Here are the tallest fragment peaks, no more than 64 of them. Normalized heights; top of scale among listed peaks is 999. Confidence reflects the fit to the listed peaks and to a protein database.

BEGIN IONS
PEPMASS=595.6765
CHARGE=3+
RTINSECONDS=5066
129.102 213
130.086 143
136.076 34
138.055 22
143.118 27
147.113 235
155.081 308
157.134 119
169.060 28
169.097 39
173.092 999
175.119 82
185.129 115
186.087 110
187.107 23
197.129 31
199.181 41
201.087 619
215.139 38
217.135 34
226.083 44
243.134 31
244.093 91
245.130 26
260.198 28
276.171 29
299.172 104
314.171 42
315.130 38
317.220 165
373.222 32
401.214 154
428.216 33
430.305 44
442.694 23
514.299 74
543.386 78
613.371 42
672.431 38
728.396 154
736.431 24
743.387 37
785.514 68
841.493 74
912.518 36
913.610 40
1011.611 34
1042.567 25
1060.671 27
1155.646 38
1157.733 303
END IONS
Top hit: AELANEPFKLELIGLK
Assignment confidence: 99%
Lower-ranked matches: none in contention
Molecular formula: C83H137N19O24; Calculated mass: 1784.0084 Da; Precursor mass error: -0.4 ppm; Matched intensity: 75%; Bonds covered: 12 of 15; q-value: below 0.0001
Identified fragments: 129.102 (y1-H2O), 130.086 (y1-NH3), 147.113 (y1), 157.134 (LA-CO internal), 173.092 (a2), 185.129 (LA internal), 186.087 (AN internal), 201.087 (b2), 215.139 (EL-CO internal), 217.135 (PF-CO internal), 226.083 (NE-H2O internal), 243.134 (EL internal), 244.093 (NE internal), 245.130 (PF internal), 260.198 (y2), 276.171 (FK internal), 299.172 (LAN internal), 314.171 (b3), 315.130 (ANE internal), 317.220 (y3), 373.222 (PFK internal), 428.216 (ELAN internal), 430.305 (y4), 543.386 (y5), 672.431 (y6), 736.431 (y13++), 785.514 (y7), 913.610 (y8), 1060.671 (y9), 1157.733 (y10)

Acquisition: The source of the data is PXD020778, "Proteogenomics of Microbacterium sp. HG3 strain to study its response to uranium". Material from Microbacterium sp. was analysed. Recorded for this sample: strain: HG3. The digestion used trypsin. The instrument in this experiment was Q Exactive HF.